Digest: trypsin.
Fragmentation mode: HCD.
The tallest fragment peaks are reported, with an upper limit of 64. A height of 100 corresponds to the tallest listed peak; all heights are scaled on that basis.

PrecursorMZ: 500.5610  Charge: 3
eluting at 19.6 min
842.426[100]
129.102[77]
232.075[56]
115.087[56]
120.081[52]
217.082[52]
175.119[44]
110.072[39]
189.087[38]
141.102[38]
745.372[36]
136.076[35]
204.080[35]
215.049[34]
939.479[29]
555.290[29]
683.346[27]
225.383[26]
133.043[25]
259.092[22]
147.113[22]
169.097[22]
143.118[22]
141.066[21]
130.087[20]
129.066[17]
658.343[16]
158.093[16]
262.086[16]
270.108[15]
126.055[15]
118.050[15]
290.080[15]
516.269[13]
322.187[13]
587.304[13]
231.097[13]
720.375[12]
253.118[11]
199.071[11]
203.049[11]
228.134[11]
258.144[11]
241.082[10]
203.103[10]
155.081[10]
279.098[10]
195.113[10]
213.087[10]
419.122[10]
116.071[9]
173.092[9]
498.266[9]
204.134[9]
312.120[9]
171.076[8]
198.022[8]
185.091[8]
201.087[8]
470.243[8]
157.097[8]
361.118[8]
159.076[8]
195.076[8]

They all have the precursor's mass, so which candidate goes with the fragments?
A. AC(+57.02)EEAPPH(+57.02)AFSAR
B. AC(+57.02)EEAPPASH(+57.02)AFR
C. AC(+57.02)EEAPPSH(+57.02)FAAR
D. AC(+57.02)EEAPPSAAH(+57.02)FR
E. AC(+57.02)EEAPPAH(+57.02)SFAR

Answer: D
The matched b and y ions number 7 for A, 9 for B, 8 for C, 11 for D and 7 for E.

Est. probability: 0.90
Marked peaks: 110.072 Imm-H, 120.081 Imm-F, 133.043 Imm-C(cam), 158.093 y1-NH3, 175.119 y1, 204.080 a2, 232.075 b2, 322.187 y2, 361.118 b3, 419.122 internal C(+57.02)EE, 470.243 y8²⁺, 516.269 y3, 587.304 y4, 658.343 y5, 745.372 y6, 842.426 y7, 939.479 y8